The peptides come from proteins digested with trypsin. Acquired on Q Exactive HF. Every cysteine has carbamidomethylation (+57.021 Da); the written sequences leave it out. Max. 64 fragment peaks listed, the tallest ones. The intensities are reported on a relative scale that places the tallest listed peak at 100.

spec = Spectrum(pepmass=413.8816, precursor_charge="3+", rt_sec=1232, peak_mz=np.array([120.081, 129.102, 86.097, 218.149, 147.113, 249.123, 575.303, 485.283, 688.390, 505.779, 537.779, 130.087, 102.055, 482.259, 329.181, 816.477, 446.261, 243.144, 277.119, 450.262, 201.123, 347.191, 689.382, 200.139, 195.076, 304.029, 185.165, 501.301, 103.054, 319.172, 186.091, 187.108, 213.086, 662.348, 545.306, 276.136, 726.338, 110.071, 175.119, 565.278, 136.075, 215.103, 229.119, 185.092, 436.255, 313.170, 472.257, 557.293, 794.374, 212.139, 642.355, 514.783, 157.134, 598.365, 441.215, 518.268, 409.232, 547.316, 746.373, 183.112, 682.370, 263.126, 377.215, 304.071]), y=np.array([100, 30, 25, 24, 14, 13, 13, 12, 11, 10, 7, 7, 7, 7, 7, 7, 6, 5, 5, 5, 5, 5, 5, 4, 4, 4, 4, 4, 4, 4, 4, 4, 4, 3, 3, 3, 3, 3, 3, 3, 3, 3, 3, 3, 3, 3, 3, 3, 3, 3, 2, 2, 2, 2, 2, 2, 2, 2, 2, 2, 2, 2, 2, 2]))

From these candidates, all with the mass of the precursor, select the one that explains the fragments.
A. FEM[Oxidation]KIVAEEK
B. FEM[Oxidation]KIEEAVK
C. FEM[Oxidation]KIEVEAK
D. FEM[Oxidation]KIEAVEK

Choice C (FEM[Oxidation]KIEVEAK). Matched ions (b and y): 6 for A, 8 for B, 10 for C and 8 for D.

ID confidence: very strong
Fragment annotation: F immonium 120.081 | y1-H2O 129.102 | L/I immonium 86.097 | y2 218.149 | y1 147.113 | a2 249.123 | y5 575.303 | y6 688.390 | y9-H2O 2+ 537.779 | y1-NH3 130.087 | E immonium 102.055 | y8 2+ 482.259 | y3-H2O 329.181 | y7 816.477 | y4 446.261 | b2 277.119 | y8-CH4SO 2+ 450.262 | y2-NH3 201.123 | y3 347.191 | y2-H2O 200.139 | internal M[Oxidation]K 276.136 | internal EV 229.119 | y5-H2O 557.293 | b6 794.374